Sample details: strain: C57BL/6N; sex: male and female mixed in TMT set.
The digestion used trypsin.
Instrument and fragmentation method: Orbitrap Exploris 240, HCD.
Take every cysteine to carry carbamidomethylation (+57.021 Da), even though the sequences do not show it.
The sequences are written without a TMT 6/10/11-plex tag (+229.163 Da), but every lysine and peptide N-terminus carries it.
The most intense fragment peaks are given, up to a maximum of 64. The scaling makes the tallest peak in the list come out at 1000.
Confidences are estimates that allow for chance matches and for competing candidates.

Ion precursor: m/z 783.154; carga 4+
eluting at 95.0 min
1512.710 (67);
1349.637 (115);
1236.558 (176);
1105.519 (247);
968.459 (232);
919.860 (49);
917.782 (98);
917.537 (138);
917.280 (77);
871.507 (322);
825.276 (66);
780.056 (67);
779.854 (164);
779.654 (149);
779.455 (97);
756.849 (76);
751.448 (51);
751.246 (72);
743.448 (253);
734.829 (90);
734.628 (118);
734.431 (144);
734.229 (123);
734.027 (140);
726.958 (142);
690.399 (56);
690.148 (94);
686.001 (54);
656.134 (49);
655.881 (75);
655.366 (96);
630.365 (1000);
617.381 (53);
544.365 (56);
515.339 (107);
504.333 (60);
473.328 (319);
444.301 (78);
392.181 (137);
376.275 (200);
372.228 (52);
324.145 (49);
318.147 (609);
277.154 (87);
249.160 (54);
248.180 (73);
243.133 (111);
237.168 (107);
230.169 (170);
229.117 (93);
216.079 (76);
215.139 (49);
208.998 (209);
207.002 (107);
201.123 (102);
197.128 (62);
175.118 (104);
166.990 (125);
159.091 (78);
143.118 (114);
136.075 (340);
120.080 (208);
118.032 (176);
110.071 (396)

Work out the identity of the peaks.
175.118 -> y1 | 968.459 -> y7 | 1105.519 -> y8 | 1236.558 -> y9 | 1349.637 -> y10 | 1512.710 -> y11 | 444.301 -> b2 | 515.339 -> b3 | 630.365 -> b4 | 743.448 -> b5 | 871.507 -> b6 | 201.123 -> internal DL-CO | 215.139 -> internal LE-CO | 229.117 -> internal DL | 243.133 -> internal LE | 249.160 -> internal YL-CO | 277.154 -> internal YL | 324.145 -> internal HW | 392.181 -> internal YLD | 110.071 -> H immonium | 120.080 -> F immonium | 136.075 -> Y immonium | 159.091 -> W immonium | 230.169 -> whole tag

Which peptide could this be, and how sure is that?
TLADLQLEYLDLYLMHWPYAFER (secure)

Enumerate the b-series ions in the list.
b2, b3, b4, b5 and b6.